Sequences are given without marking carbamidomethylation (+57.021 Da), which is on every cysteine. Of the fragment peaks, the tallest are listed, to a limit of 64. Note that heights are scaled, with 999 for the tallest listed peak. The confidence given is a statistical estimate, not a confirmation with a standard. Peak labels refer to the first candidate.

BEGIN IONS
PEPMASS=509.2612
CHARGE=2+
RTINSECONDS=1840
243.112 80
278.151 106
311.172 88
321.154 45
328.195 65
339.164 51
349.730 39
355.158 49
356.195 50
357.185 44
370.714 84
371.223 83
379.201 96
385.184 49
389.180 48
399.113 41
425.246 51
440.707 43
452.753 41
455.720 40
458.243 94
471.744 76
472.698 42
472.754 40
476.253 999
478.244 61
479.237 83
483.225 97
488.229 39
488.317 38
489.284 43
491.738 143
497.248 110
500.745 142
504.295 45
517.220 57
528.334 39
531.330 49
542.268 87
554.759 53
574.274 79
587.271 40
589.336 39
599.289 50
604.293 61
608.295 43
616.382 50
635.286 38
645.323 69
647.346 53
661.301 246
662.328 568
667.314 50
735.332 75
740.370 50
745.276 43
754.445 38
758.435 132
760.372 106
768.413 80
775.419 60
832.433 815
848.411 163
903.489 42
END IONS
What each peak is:
mz,ion
278.151,y2 +MK
379.201,y3 +T
476.253,y4 +P
662.328,y5 +W
775.419,y6 +L
832.433,y7 +G
243.112,b3 +GQG
356.195,b4 +L
542.268,b5 +W
740.370,b7 +PT
458.243,y4-H2O
471.744,y8-H2O++
339.164,b4-NH3
328.195,a4
500.745,p-NH3++
385.184,int. WPT
Match: GQGLWPTMK
Posterior probability: 0.99
Chemical formula: C46H72N12O12S
Monoisotopic mass: 1016.5113 Da
Explained intensity: 52%
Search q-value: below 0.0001
Neutral mass: 1016.508 Da

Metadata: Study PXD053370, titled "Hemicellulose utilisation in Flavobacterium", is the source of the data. Sample: Flavobacterium sp. F52. Experimental condition: material: whole cells; medium: minimal A medium with glucose. Proteolysis was carried out with trypsin. The spectra were recorded on Orbitrap Fusion.